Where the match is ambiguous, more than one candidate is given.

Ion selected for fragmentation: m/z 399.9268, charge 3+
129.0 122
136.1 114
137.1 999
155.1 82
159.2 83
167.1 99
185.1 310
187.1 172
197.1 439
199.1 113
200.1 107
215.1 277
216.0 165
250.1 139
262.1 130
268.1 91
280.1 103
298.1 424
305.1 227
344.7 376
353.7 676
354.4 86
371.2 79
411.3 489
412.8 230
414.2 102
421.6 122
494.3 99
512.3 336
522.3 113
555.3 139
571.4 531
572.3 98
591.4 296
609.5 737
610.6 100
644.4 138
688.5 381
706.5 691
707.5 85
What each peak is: y1-H2O (167.1) | y1 (185.1) | a2 (215.1) | y2 (298.1) | y5++ (305.1) | y6++ (353.7) | y3 (411.3) | y4 (512.3) | y5-H2O (591.4) | y5 (609.5) | y5 isotope (610.6) | y6 (706.5) | y6 isotope (707.5)
Best match: ELIK[Label:13C(6)15N(2)]PPTILR[Label:13C(6)15N(4)] (prob. 99%)
Mods: a heavy SILAC label on K4 and a heavy SILAC label on R10
Chemical formula: C43[13C]12H98N8[15N]6O14
Calculated mass: 1196.7612 Da
Bond coverage: 6 of 9
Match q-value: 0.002
Observed mass: 1196.759 Da

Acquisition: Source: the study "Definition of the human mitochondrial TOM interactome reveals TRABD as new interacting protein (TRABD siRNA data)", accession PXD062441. Origin (species): Homo sapiens. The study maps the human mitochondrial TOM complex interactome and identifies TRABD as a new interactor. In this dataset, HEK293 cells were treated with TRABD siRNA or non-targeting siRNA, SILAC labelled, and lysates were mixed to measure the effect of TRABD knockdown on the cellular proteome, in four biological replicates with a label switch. SILAC-labelled HEK293 Flp-In T-REx cells, siRNA knockdown for 72 h, equal lysate amounts mixed, urea lysis, reduction/alkylation, tryptic in-solution digestion; Vanquish Neo UHPLC coupled to Orbitrap Ascend Tribrid. Recorded for this sample: strain: HEK293 Flp-In T-REx; material: whole cell lysate; medium: SILAC DMEM high glucose with 10% dialyzed FBS; time: 72 h after siRNA transfection; silac mix: TRABD siRNA versus non-targeting siRNA. Enzyme: trypsin. These are HCD spectra acquired on Orbitrap Ascend. Fragment masses are of low resolution, good to about 0.5 m/z.